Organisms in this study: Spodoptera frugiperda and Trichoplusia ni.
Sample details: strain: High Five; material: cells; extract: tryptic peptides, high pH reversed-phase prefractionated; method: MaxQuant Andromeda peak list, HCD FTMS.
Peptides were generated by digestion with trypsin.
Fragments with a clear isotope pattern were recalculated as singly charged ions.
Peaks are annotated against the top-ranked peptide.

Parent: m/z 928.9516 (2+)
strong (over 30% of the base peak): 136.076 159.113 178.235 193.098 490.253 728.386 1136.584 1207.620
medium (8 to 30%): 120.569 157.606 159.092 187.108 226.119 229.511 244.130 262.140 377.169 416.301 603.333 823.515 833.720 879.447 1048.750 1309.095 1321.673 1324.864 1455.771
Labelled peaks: [(262.140, "y2 +DK"), (377.169, "y3 +D"), (490.253, "y4 +L"), (603.333, "y5 +L"), (879.447, "y7 +EF"), (1136.584, "y10 +GTV"), (1207.620, "y11 +A"), (1321.673, "y12 +N"), (187.108, "b2 +SV"), (244.130, "b3 +G"), (226.119, "b3-H2O"), (159.113, "a2"), (136.076, "immonium Y")]
Proposed peptide: SVGYENAGTVEFLLDDK
ID confidence: 99%
Modified residues: none
Elemental formula: C82H125N19O30
Intensity explained: 59%
Bond coverage: 10 of 16
Precursor neutral mass: 1855.889 Da